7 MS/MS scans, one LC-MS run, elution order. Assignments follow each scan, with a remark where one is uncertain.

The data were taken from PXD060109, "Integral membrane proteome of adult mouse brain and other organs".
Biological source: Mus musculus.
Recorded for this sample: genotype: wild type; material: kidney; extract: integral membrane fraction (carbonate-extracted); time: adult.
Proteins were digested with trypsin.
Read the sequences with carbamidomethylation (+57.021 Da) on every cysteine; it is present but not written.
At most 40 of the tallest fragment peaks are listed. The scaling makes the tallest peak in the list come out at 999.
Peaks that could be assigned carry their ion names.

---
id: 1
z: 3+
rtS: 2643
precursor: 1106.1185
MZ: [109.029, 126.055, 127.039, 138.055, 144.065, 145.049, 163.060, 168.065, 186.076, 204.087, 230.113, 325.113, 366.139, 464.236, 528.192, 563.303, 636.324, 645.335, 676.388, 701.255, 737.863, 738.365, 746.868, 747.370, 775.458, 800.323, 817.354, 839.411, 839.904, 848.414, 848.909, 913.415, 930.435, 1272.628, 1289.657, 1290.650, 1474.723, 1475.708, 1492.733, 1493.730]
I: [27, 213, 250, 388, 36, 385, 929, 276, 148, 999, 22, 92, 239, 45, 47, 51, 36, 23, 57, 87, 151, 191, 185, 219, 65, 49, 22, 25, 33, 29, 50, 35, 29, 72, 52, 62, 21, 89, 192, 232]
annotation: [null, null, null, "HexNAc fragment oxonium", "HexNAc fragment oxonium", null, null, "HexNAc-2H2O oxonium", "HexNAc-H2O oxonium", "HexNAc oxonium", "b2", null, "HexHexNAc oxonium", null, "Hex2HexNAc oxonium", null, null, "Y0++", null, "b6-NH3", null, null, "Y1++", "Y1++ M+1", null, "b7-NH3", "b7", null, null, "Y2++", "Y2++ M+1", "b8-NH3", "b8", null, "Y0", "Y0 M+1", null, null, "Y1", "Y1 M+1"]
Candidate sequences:
#1 QTCDNVVIVN(HexNAc2Hex10)K [good]
Calculated mass: 3315.3315 Da
Protein: Cubilin (Cubn, Q9JLB4)
Residues the ladder does not order: Q1-T2, C3-V7, V9-K11

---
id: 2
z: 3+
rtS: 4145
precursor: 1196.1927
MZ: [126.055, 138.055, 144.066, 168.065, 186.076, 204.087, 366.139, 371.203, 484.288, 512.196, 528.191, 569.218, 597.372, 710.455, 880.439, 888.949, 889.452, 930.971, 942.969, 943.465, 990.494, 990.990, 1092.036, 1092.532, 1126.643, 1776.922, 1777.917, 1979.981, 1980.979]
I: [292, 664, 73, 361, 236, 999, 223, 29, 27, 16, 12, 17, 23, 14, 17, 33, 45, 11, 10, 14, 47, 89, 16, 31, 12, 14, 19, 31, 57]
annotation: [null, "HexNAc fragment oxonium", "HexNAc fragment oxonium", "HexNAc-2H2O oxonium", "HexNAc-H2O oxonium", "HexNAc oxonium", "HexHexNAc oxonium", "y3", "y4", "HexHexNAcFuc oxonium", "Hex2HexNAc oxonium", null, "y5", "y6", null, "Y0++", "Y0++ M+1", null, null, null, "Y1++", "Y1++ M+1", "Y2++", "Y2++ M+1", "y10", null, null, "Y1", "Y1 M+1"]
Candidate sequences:
#1 FTCN(HexNAc5Hex4Fuc1)QTTDVIIIHSK [good]
Calculated mass: 3585.5537 Da
Protein: Aminopeptidase N (Anpep, P97449)
Residues the ladder does not order: F1-Q5, T6-V9, H13-K15

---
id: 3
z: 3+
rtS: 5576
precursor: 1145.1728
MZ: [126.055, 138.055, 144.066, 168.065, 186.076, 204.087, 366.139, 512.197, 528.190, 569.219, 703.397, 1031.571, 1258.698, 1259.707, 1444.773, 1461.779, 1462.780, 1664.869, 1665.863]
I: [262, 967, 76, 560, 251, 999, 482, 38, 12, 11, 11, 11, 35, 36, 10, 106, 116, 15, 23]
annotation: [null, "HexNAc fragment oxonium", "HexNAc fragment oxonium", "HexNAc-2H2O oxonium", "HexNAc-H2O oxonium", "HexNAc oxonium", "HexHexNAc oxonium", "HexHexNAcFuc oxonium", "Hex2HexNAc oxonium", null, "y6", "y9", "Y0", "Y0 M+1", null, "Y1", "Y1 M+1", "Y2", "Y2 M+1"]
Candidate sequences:
#1 N(HexNAc6Hex5Fuc1)ISQILENTVK [good]
Calculated mass: 3432.4911 Da
Protein: Meprin A subunit alpha (Mep1a, P28825)
Residues the ladder does not order: N1-I2, S3-I5, L6-K11

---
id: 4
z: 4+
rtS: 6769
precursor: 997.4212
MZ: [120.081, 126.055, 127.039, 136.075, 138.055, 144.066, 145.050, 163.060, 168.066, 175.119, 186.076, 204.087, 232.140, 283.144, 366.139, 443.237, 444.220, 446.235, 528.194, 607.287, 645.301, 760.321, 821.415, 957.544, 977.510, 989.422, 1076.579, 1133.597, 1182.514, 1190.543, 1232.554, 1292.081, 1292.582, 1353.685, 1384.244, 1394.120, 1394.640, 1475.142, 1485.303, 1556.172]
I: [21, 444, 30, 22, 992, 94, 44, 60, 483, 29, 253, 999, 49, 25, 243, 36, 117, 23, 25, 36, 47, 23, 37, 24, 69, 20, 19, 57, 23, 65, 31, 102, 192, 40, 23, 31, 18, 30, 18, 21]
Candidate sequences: unidentified

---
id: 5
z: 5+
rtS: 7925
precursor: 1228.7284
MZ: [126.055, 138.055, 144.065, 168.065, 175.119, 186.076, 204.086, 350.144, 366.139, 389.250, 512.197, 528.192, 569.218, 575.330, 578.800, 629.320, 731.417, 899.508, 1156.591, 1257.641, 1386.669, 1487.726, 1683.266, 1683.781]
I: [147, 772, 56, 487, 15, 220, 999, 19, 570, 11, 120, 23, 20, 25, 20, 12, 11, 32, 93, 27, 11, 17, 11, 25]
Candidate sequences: unassigned

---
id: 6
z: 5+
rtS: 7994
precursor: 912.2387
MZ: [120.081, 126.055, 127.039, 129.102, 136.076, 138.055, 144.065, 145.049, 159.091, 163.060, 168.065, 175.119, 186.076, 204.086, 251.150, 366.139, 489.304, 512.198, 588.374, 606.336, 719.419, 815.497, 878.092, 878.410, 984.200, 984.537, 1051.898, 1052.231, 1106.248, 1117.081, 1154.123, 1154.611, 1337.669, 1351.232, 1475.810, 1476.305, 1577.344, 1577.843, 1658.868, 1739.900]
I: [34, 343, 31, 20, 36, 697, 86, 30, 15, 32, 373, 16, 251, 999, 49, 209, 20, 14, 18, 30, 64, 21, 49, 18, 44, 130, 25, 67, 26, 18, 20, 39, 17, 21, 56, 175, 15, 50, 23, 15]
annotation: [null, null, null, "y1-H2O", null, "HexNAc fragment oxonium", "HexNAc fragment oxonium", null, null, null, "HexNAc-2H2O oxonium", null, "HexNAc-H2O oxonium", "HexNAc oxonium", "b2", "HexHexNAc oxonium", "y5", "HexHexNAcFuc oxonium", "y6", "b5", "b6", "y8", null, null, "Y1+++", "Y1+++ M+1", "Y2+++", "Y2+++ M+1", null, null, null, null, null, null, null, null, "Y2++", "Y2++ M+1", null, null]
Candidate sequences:
#1 LHNQLLPN(HexNAc5Hex4Fuc1)TTTVEKDIDQVVTAGLK [good]
Calculated mass: 4556.1526 Da
Protein: Glutathione hydrolase 1 proenzyme (Ggt1, Q60928)
Residues the ladder does not order: L1-H2, N3-L5, P7-D17, Q18-V19, T21-K25

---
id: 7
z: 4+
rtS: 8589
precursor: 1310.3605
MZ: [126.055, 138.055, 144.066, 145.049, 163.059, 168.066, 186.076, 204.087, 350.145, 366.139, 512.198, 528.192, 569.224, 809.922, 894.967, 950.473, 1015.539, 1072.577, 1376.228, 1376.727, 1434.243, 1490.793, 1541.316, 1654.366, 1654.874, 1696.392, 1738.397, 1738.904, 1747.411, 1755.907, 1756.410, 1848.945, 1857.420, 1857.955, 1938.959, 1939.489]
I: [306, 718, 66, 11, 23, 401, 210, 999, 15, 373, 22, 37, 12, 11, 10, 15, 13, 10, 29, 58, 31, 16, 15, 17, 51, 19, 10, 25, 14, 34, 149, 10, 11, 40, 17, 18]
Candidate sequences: no confident match